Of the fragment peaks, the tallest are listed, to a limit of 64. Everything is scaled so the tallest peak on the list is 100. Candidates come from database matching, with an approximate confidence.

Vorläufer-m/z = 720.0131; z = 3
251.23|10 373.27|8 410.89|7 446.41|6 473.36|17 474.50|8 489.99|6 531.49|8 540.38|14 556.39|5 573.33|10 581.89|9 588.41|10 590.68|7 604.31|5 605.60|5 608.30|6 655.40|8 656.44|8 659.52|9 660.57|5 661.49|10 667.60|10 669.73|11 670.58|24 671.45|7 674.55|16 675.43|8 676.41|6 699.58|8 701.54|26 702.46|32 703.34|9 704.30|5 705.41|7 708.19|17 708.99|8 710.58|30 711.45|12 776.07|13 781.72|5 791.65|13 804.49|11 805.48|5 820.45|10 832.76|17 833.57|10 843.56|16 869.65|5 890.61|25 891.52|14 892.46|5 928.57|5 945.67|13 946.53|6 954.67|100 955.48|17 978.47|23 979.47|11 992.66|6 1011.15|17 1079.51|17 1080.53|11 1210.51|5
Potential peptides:
* HLKDNPDQMTSSSEDGIKR [firm, 99%]
PTMs: none; Error: +2.5 ppm; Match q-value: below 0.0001; Measured neutral mass: 2157.017 Da; Stretches of unproven order: M9-T10, S13-E14, G16-I17
Peak annotations: {"y4": 473.36, "y5": 588.41, "y7": 804.49, "y8": 891.52, "y9": 978.47, "y9 2+": 489.99, "y11": 1210.51, "y14 2+": 776.07, "y15 2+": 832.76, "y16 2+": 890.61, "y17 2+": 954.67, "y18 2+": 1011.15, "y18 3+": 674.55, "b2": 251.23, "b5": 608.30, "b6": 705.41, "b7": 820.45, "b7 2+": 410.89, "b15 2+": 843.56, "b17 2+": 928.57, "b18 2+": 992.66, "y17-H2O 2+": 945.67, "b9 2+ or y10 2+": 540.38, "b10-H2O 2+ or b16 3+": 581.89, "y10 or b9": 1079.51, "y7 isotope": 805.48, "y8 isotope": 892.46, "y9 isotope": 979.47}

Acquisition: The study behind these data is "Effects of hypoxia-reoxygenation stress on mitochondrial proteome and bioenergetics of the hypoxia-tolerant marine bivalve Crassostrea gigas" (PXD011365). The sample was taken from Magallana gigas. Conditions of this sample: material: gill mitochondria; extract: phosphoprotein-enriched mitochondrial proteins. The protease here was trypsin. Expect fragment mass errors of up to 0.5 m/z.